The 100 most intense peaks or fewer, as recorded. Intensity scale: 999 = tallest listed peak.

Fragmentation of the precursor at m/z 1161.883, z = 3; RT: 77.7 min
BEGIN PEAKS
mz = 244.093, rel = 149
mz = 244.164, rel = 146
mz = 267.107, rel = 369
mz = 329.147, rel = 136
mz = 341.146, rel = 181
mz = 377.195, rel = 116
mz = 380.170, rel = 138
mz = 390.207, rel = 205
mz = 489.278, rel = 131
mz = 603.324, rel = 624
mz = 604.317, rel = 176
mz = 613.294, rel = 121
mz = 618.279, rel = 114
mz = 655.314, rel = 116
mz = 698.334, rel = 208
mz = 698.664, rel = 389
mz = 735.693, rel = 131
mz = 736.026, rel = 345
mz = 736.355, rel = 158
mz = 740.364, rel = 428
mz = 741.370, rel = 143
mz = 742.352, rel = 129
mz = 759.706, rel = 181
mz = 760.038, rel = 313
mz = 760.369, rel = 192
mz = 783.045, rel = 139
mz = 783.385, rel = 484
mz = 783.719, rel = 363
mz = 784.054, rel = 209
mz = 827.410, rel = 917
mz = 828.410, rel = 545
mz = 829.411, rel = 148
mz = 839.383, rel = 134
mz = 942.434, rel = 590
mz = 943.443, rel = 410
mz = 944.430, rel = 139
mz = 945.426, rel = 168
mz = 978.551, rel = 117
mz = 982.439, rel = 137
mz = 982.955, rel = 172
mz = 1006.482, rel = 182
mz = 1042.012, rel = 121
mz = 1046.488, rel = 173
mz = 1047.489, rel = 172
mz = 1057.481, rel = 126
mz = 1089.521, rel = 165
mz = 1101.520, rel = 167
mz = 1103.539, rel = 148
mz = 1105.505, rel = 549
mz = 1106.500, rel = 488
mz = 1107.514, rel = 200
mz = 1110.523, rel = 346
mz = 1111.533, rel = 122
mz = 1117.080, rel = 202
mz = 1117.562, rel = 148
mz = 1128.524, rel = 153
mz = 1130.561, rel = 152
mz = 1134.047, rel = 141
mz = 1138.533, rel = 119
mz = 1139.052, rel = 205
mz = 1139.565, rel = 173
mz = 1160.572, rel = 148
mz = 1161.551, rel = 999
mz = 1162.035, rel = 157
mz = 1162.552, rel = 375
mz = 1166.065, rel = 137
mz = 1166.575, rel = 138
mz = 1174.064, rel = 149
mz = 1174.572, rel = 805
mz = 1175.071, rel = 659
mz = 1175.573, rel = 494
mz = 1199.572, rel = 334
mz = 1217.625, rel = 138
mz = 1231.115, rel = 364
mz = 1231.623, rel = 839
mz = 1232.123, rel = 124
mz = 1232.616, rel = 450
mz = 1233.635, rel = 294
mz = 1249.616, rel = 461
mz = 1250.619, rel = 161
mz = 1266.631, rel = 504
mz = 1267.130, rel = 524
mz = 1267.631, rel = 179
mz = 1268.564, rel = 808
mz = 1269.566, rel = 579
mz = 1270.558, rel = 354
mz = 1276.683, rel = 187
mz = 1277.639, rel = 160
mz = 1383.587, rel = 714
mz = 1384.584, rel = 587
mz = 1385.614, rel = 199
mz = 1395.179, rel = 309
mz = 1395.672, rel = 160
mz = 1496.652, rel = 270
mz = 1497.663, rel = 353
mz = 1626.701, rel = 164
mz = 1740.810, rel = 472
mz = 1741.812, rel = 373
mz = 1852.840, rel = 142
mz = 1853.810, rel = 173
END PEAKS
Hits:
  (+42.01)-HQDRVEQIAAIAQELNELDYYDSHNVNTR	90%
Modifications: acetylation on the N-terminus | Theoretical neutral mass: 3482.6451 Da | Protein match: Alpha-actinin-4 (ACTN4, O43707) | Residues: 466-494 | Taxon: Homo sapiens | Residues whose order the peaks leave open: H1-E14, L15-E17, S23-H24, N27-R29
Peaks accounted for: int. AQE at 329.147, y(3) at 390.207, y(4) at 489.278, y(5) at 603.324, y(7) at 827.410, y(7) 13C at 828.410, y(7) 13C2 at 829.411, y(8) at 942.434, y(8) 13C at 943.443, y(16)-H2O(2+) at 982.439, b(18)-H2O(2+) at 1042.012, y(9) at 1105.505, y(9) 13C at 1106.500, y(19)-H2O(2+) at 1138.533, y(20)-H2O(2+) at 1174.064, y(10) at 1268.564, y(10) 13C at 1269.566, y(11) at 1383.587, y(11) 13C at 1384.584, y(12) at 1496.652, y(12) 13C at 1497.663, y(15) at 1852.840

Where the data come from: Sample from Homo sapiens. Experimental condition: clinical group: rheumatoid arthritis; material: CD8+ T cells; method: LC-MS/MS Q Exactive. These are HCD spectra.